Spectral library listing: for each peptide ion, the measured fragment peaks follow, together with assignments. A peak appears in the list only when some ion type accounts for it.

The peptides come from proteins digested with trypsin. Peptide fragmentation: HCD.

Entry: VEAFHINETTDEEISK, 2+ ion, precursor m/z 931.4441
mz:102.056 ab:12 (E immonium)
mz:110.071 ab:49 (H immonium)
mz:129.103 ab:38 (y1-H2O)
mz:130.086 ab:14 (y1-NH3)
mz:147.113 ab:41 (y1)
mz:201.123 ab:12 (a2)
mz:216.136 ab:28 (y2-H2O)
mz:223.154 ab:13 (HI-CO internal)
mz:229.118 ab:44 (b2)
mz:234.145 ab:97 (y2)
mz:251.151 ab:15 (HI internal)
mz:285.134 ab:18 (FH internal)
mz:300.156 ab:40 (b3)
mz:347.229 ab:31 (y3)
mz:356.173 ab:23 (AFH internal)
mz:476.272 ab:25 (y4)
mz:556.287 ab:40 (a5)
mz:584.281 ab:68 (b5)
mz:605.314 ab:20 (y5)
mz:669.371 ab:16 (a6)
mz:697.368 ab:58 (b6)
mz:708.336 ab:63 (y12++)
mz:781.870 ab:15 (y13++)
mz:782.365 ab:18 (y13++ 13C)
mz:817.389 ab:20 (y14++)
mz:821.393 ab:19 (y7)
mz:922.433 ab:48 (y8)
mz:940.446 ab:15 (b8)
mz:1165.520 ab:100 (y10)
mz:1257.571 ab:17 (b11)
mz:1278.596 ab:64 (y11)
mz:1415.662 ab:33 (y12)
mz:1515.650 ab:29 (b13)
mz:1628.739 ab:19 (b14)
Reliability: very strong

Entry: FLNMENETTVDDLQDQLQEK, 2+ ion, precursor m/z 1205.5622
mz:120.081 ab:38 (F immonium)
mz:129.103 ab:15 (y1-H2O)
mz:228.135 ab:20 (LN internal)
mz:233.166 ab:39 (a2)
mz:244.093 ab:14 (EN internal)
mz:261.160 ab:29 (b2)
mz:375.135 ab:17 (NME internal)
mz:375.203 ab:100 (b3)
mz:386.201 ab:30 (y3-H2O)
mz:387.188 ab:42 (y3-NH3)
mz:404.215 ab:29 (y3)
mz:517.299 ab:33 (y4)
mz:618.250 ab:15 (b5-NH3)
mz:628.339 ab:14 (y5-NH3)
mz:645.357 ab:48 (y5)
mz:760.380 ab:71 (y6)
mz:871.406 ab:19 (y7-NH3)
mz:878.372 ab:22 (b7)
mz:888.437 ab:37 (y7)
mz:1001.510 ab:29 (y8)
mz:1116.549 ab:53 (y9)
mz:1231.587 ab:99 (y10)
mz:1330.640 ab:52 (y11)
mz:1431.699 ab:62 (y12)
mz:1532.759 ab:63 (y13)
mz:1775.813 ab:29 (y15)
Reliability: very strong

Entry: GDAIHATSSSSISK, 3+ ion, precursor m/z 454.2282
mz:110.072 ab:35 (H immonium)
mz:129.102 ab:100 (y1-H2O)
mz:130.086 ab:14 (y1-NH3)
mz:145.061 ab:22 (a2)
mz:147.113 ab:21 (y1)
mz:173.055 ab:26 (b2)
mz:216.134 ab:9 (y2-H2O)
mz:234.145 ab:35 (y2)
mz:322.188 ab:15 (AIH internal)
mz:347.230 ab:8 (y3)
mz:434.261 ab:11 (y4)
mz:502.754 ab:38 (y10++)
mz:521.292 ab:18 (y5)
mz:594.812 ab:14 (y12++)
mz:608.322 ab:13 (y6)
mz:695.353 ab:12 (y7)
mz:796.406 ab:14 (y8)
mz:867.439 ab:18 (y9)
Reliability: very strong

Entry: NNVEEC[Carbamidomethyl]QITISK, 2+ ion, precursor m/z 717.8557
mz:101.072 ab:30 (Q immonium)
mz:129.102 ab:31 (y1-H2O)
mz:130.087 ab:11 (y1-NH3)
mz:147.113 ab:37 (y1)
mz:212.068 ab:34 (b2-NH3)
mz:229.094 ab:100 (b2)
mz:234.145 ab:38 (y2)
mz:311.136 ab:18 (b3-NH3)
mz:328.163 ab:30 (b3)
mz:347.230 ab:15 (y3)
mz:358.162 ab:85 (VEE internal)
mz:402.183 ab:12 (C[Carbamidomethyl]QI internal)
mz:448.278 ab:39 (y4)
mz:554.272 ab:11 (y9++)
mz:849.449 ab:17 (y7)
mz:978.500 ab:22 (y8)
mz:1089.527 ab:12 (y9-H2O)
mz:1107.533 ab:51 (y9)
mz:1206.612 ab:15 (y10)
Reliability: strong